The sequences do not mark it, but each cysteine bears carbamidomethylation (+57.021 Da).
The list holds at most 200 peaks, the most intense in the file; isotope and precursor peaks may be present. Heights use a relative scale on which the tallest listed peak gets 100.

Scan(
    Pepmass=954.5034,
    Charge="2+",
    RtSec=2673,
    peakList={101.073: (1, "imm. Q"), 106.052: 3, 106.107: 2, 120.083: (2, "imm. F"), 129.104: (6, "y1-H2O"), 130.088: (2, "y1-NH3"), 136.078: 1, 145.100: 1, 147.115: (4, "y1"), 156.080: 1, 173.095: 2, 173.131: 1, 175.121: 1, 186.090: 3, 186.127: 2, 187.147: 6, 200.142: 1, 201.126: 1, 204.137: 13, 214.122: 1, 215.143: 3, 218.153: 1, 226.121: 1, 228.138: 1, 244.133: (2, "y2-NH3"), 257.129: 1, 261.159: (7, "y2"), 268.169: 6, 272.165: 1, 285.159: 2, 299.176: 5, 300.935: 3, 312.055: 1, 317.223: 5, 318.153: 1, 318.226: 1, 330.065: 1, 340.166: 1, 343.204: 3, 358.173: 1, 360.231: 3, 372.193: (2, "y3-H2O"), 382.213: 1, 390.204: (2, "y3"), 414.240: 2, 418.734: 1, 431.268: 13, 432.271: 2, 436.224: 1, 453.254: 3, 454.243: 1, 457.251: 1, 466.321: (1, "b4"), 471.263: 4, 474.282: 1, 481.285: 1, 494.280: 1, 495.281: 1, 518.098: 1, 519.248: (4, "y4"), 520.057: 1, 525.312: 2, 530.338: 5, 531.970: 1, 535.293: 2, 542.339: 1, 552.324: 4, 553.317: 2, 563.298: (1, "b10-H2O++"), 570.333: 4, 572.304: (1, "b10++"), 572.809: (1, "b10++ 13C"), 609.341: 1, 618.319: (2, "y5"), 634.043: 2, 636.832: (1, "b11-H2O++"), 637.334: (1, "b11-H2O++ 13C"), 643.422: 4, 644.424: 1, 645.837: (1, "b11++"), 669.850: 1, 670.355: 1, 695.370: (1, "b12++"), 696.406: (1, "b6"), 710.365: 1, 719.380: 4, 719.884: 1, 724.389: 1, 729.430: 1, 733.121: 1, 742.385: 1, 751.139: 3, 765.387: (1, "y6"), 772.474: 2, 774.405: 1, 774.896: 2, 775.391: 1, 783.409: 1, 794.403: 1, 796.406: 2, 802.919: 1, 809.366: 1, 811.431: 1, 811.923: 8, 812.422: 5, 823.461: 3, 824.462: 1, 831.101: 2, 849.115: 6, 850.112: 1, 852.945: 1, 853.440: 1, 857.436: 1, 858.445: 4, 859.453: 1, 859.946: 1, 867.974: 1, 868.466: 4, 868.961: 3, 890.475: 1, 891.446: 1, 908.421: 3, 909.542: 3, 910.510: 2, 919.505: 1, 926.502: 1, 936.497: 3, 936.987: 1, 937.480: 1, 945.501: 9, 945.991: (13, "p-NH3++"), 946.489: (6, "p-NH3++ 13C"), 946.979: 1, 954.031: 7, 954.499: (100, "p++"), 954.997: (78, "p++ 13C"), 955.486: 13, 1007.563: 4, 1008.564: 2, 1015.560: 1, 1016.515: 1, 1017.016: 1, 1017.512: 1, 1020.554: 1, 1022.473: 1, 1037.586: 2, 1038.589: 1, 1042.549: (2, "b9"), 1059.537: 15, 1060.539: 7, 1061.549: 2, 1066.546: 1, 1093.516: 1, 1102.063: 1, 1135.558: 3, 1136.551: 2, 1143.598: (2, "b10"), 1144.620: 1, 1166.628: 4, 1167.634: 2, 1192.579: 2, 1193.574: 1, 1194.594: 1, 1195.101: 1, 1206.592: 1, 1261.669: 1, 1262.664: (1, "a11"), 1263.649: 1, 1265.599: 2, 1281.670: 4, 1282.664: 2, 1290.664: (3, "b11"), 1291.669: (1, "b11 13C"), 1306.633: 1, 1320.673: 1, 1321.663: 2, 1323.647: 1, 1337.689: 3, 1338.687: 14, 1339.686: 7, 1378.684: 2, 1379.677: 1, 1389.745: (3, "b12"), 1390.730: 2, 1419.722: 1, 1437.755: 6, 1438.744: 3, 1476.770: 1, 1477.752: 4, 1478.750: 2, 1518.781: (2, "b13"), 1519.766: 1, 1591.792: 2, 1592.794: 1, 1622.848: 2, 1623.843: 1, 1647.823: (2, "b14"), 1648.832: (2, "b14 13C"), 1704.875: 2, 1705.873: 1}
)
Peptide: RPVITEQSMTFVEENK [0.90]
Matched intensity: 40%; Bond coverage: 9 of 15; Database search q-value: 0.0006; Protein's organism: Brochothrix thermosphacta; Precursor neutral mass: 1906.992 Da; Residues whose order the peaks leave open: R1-I4, T5-E6, Q7-M9

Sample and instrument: Sample details: material: bacterial cells; medium: meat simulation medium; time: exponential growth phase. Enzyme used for proteolysis: trypsin. The fragmentation method was HCD, and the measurements were made on Q Exactive HF-X.